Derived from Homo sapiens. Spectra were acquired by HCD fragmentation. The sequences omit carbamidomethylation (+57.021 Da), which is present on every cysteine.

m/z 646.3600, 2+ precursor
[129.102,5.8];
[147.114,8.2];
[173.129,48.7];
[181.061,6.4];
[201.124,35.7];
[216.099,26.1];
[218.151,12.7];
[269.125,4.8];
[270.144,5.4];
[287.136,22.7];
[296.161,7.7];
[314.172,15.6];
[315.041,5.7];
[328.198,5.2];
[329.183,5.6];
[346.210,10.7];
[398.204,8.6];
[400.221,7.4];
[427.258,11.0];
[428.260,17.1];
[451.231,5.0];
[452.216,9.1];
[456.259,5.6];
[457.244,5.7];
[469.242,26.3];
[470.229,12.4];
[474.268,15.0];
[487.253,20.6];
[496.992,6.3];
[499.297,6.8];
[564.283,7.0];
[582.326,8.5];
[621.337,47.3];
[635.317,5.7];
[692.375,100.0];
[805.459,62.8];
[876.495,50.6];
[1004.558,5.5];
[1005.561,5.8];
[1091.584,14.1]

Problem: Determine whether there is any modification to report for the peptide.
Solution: No reportable modification.

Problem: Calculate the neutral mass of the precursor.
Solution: 1290.705 Da, i.e. (m/z − 1.00728) × 2.

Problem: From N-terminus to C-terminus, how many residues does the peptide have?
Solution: 12 amino acid residues.

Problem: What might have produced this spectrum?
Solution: SLSQAIAFQQAK, probability 0.90

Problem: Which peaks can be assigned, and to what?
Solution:
| m/z | ion |
|---|---|
| 147.11 | y1 |
| 218.15 | y2 |
| 346.21 | y3 |
| 474.27 | y4 |
| 621.34 | y5 |
| 692.38 | y6 |
| 805.46 | y7 |
| 876.50 | y8 |
| 1004.56 | y9 |
| 1091.58 | y10 |
| 201.12 | b2 |
| 487.25 | b5 |
| 129.10 | y1-18 |
| 328.20 | y3-18 |
| 329.18 | y3-17 |
| 456.26 | y4-18 |
| 457.24 | y4-17 |
| 270.14 | b3-18 |
| 398.20 | b4-18 |
| 469.24 | b5-18 |
| 470.23 | b5-17 |
| 582.33 | b6-18 |
| 173.13 | a2 |
| 216.10 | internal-SQ |
| 269.13 | internal-SQA-18 |
| 287.14 | internal-SQA |
| 400.22 | internal-LSQA |
| 1005.56 | y9 isotope |

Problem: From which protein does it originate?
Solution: Zinc finger CCHC-type and RNA-binding motif-containing protein 1 (ZCRB1, Q8TBF4), residues 166 to 177.

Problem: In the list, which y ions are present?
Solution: y1, y2, y3, y4, y5, y6, y7, y8, y9 and y10.